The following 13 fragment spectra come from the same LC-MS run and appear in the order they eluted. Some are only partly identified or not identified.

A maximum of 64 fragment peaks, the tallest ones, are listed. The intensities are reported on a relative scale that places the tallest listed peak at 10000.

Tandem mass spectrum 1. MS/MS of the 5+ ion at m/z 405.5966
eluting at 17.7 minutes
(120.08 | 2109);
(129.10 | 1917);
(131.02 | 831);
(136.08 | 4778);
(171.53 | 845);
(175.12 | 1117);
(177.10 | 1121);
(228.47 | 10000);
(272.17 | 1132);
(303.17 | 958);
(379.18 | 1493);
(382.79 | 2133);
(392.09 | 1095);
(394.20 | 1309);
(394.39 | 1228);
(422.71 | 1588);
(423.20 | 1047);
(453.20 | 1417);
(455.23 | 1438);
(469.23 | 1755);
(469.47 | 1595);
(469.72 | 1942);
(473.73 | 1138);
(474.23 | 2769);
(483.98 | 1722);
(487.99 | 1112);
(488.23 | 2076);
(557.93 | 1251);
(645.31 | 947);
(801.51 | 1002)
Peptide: no peptide assigned

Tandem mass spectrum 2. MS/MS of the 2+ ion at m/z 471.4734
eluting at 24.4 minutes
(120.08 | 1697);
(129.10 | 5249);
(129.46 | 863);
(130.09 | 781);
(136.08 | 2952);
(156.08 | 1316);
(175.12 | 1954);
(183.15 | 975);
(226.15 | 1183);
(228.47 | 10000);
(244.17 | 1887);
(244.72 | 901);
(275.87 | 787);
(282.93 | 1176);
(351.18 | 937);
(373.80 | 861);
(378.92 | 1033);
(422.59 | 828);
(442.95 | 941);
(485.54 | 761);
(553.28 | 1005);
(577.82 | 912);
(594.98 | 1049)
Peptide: no peptide assigned

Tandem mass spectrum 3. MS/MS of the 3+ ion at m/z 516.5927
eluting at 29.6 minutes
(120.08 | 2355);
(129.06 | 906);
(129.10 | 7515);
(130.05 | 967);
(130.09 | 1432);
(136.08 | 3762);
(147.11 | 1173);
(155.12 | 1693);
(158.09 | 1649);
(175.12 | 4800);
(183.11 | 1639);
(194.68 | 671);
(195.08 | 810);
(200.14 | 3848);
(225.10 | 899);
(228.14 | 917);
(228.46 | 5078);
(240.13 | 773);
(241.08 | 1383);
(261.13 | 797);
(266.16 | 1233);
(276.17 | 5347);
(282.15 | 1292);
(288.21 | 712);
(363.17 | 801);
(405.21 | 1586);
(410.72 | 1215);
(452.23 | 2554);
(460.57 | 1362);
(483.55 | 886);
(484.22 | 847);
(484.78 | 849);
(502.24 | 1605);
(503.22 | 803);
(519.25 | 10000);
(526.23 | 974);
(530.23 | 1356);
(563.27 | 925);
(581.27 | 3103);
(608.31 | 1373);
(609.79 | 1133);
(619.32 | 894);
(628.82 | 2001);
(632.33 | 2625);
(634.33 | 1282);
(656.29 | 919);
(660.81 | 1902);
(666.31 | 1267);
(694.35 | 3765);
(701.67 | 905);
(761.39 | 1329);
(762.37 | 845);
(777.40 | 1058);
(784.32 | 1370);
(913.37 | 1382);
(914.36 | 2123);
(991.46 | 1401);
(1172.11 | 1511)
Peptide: none found
A peptide near this m/z would explain some peaks: KSM[+15.9949]YEEEINETR (3+), giving y1 175.12, y2 276.17, b3 363.17, y3 405.21, y4 519.25, b4 526.23, y5 632.33, b6 784.32

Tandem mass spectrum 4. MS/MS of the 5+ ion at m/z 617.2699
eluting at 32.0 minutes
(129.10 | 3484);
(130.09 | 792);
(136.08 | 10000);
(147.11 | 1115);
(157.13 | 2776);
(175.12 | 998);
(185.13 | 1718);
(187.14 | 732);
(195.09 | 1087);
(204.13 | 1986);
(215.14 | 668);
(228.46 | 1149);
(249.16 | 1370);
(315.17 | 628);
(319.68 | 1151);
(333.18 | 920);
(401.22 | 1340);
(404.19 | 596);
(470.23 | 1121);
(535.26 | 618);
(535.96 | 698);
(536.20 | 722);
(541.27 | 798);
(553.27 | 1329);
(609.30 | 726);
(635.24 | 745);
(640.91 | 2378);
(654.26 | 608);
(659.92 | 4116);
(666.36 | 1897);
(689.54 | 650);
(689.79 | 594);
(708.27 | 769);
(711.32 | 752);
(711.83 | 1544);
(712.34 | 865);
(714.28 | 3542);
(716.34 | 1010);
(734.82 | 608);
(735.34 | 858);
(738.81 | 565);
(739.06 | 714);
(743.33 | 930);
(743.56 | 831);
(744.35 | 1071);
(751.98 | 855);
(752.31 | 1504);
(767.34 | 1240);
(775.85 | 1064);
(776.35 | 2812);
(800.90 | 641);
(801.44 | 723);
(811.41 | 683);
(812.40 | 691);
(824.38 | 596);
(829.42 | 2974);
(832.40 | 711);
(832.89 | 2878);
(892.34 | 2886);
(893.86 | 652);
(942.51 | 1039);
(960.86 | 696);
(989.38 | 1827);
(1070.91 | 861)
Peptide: unassigned

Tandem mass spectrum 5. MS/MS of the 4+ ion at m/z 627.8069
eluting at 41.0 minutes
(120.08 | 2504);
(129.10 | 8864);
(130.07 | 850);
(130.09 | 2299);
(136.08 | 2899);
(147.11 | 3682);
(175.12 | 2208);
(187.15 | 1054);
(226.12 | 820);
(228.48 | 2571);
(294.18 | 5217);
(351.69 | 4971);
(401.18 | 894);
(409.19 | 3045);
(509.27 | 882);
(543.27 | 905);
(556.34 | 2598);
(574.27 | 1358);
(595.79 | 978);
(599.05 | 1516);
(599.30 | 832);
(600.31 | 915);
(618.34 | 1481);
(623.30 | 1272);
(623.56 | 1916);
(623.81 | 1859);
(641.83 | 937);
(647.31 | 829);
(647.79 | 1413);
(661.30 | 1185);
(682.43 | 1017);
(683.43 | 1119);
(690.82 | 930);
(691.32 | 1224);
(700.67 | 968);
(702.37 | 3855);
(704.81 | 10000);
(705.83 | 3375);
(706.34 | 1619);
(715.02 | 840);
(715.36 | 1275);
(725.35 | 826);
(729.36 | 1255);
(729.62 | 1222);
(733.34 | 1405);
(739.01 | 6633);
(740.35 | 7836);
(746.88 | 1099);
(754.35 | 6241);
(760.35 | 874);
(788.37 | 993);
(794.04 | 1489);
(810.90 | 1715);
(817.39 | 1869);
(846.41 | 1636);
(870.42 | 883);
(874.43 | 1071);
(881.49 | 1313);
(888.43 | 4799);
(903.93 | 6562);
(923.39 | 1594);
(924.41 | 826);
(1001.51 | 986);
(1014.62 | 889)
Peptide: none found

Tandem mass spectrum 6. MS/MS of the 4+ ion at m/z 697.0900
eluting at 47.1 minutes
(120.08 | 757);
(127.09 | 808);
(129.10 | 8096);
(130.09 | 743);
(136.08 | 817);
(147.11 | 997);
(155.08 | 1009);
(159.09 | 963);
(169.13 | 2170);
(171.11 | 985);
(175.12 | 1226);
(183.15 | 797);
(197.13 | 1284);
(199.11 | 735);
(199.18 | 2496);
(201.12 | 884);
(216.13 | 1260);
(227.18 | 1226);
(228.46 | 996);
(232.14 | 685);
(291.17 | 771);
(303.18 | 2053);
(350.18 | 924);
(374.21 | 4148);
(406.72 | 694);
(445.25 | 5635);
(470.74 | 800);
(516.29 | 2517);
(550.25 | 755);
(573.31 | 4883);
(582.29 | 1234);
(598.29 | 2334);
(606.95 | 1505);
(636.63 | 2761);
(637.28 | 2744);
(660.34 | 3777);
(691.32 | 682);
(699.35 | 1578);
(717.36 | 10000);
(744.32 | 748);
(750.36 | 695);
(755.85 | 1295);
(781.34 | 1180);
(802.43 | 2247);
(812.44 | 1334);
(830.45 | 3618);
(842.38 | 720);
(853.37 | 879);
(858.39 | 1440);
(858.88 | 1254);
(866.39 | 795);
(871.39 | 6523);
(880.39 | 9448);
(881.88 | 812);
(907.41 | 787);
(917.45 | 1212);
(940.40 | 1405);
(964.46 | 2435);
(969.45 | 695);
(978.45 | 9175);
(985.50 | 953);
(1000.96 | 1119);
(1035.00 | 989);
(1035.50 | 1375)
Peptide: unassigned

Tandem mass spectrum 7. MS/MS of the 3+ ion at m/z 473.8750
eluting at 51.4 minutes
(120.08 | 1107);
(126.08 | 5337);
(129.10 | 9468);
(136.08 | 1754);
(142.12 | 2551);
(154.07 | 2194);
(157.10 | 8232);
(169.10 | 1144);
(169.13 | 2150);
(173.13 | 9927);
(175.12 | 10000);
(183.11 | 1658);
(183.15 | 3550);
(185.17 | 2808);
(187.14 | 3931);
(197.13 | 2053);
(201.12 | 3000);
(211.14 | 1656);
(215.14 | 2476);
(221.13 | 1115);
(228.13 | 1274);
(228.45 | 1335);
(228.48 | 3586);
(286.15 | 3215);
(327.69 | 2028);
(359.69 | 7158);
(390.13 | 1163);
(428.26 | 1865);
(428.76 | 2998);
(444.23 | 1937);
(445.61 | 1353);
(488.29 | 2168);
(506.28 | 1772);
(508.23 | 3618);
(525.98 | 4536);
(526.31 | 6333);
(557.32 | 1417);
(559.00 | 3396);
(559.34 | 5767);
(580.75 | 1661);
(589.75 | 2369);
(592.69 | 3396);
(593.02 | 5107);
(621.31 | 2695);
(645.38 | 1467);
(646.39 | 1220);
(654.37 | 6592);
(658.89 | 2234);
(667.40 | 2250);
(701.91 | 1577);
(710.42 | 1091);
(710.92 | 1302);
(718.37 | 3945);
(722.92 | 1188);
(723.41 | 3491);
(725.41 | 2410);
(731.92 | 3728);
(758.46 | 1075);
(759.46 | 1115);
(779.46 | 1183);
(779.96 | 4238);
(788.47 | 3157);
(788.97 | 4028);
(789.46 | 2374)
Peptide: unassigned

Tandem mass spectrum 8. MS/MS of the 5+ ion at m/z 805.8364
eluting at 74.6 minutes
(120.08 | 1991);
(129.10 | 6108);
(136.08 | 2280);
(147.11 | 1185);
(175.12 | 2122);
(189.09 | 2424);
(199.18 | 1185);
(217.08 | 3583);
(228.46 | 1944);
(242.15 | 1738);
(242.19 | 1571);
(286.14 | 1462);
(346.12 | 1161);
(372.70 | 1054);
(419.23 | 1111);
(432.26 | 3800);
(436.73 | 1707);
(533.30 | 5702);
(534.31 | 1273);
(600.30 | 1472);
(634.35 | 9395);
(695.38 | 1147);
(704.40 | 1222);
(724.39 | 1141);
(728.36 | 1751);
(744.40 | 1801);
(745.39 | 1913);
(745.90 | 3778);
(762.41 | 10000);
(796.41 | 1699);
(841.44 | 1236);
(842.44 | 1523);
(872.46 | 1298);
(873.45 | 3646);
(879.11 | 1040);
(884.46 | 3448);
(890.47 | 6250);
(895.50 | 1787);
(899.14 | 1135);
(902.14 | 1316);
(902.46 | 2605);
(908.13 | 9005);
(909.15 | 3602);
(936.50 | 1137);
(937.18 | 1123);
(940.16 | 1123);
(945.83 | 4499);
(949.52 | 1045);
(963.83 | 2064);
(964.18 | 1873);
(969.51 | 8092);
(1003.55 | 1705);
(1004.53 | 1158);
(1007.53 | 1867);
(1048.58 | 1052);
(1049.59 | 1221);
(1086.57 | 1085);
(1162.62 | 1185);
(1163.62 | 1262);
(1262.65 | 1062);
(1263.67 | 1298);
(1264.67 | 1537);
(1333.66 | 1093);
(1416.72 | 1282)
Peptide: unknown

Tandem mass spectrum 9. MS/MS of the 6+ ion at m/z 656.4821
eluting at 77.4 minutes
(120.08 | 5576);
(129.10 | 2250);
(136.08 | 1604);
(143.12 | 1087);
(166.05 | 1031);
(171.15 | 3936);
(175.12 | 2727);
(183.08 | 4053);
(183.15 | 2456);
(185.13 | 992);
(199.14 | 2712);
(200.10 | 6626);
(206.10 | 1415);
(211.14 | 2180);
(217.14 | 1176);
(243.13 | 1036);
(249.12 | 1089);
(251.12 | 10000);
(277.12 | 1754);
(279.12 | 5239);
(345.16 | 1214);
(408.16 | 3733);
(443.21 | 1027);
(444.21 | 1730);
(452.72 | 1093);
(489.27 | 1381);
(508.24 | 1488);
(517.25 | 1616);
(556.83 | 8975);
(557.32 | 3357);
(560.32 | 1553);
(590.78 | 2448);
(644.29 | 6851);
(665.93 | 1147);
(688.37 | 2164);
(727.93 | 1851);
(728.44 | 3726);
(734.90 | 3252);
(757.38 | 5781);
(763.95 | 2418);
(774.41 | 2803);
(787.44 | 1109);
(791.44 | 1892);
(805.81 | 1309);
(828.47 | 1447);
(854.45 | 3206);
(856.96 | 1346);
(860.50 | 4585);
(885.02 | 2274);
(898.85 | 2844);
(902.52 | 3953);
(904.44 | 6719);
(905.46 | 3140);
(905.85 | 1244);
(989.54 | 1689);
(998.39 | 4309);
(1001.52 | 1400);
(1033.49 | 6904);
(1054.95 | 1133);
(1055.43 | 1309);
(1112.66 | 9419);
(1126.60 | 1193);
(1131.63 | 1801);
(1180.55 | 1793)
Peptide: not identified

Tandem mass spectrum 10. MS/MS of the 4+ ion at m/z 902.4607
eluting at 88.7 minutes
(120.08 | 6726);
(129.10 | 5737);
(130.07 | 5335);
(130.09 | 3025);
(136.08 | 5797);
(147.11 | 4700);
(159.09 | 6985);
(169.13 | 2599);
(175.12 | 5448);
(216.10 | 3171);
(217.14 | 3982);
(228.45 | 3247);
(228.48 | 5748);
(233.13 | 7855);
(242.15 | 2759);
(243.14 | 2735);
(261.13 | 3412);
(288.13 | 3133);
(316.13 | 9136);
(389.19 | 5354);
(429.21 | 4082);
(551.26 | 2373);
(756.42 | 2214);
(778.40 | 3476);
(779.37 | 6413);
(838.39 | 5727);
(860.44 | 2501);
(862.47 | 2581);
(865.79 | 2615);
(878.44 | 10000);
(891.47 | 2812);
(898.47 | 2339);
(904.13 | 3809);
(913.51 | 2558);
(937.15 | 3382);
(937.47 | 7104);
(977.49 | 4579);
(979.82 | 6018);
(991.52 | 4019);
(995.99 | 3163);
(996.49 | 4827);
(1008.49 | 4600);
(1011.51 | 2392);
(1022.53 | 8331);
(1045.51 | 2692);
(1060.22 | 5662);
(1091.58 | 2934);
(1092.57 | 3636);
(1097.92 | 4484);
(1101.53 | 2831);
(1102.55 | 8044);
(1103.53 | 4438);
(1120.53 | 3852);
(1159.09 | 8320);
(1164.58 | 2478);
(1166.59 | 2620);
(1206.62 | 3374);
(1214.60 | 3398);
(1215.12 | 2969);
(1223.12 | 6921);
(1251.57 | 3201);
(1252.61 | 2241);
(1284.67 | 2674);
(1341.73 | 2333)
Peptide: no reliable match

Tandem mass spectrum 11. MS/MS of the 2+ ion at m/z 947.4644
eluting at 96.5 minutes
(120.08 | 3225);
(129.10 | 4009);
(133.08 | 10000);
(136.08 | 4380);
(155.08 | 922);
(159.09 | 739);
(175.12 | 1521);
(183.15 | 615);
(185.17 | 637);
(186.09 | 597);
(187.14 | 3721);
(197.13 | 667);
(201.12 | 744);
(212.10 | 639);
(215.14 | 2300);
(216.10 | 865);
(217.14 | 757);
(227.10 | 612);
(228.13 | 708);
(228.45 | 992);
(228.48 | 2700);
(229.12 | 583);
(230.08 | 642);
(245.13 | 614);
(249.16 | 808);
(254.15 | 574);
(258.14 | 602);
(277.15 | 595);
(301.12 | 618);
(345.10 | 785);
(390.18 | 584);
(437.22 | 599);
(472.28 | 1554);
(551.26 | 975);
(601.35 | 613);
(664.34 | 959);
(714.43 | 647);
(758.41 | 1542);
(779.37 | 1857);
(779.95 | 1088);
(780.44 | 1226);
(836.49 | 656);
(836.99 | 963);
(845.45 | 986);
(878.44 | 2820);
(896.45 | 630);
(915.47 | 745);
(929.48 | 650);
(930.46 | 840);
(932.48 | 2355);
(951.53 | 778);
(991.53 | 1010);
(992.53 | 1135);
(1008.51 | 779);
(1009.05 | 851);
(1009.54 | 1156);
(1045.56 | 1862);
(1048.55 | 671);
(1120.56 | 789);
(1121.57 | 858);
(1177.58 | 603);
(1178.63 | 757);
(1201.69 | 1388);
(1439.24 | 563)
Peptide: no peptide assigned

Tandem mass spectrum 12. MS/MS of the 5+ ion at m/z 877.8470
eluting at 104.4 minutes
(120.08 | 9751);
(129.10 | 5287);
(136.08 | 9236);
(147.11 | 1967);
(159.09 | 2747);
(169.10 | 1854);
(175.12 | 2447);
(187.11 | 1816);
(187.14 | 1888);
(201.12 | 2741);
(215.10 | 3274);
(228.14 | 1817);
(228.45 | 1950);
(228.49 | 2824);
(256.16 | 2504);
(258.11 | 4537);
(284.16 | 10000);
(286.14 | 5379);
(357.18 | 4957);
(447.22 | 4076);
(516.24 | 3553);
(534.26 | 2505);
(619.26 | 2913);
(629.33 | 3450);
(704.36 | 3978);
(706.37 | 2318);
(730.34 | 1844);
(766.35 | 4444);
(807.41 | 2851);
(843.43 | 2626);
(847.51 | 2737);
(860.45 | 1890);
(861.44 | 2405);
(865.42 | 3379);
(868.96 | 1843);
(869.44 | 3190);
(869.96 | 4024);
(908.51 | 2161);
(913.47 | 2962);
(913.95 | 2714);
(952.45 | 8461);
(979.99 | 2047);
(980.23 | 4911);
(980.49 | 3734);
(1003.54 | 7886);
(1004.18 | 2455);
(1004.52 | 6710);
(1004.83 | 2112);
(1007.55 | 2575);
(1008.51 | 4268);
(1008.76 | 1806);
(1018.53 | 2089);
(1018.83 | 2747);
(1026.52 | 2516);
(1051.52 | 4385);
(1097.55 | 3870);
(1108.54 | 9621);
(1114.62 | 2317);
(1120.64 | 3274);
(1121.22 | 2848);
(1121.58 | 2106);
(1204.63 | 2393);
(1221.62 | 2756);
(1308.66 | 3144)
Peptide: no peptide assigned

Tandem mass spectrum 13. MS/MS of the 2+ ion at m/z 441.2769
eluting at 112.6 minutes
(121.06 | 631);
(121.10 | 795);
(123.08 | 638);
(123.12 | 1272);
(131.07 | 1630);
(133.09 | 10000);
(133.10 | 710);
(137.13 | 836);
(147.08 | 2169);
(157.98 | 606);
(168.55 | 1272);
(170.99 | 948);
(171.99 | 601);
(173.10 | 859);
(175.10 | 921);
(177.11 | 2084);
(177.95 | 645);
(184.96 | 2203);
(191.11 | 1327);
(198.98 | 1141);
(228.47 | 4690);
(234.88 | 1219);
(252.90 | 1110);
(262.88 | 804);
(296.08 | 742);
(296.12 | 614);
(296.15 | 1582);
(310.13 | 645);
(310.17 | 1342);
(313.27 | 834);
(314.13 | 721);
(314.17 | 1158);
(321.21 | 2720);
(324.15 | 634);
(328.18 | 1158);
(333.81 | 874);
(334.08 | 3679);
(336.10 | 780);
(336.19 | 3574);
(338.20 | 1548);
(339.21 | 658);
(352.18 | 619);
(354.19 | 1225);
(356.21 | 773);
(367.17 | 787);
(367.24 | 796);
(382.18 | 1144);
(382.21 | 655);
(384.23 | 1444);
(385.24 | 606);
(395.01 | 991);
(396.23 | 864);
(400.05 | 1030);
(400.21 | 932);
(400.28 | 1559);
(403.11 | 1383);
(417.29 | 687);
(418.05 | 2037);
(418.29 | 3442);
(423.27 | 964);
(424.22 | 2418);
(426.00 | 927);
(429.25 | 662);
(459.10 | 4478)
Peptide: no reliable match

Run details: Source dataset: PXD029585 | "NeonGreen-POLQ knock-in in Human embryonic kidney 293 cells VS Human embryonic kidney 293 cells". Derived from Homo sapiens. Sample details: strain: HEK-293T; material: nuclear extract; extract: mNeonGreen-Trap immunoprecipitation. The enzyme used for digestion was trypsin. Instrument: Orbitrap Exploris 480; fragmentation: HCD.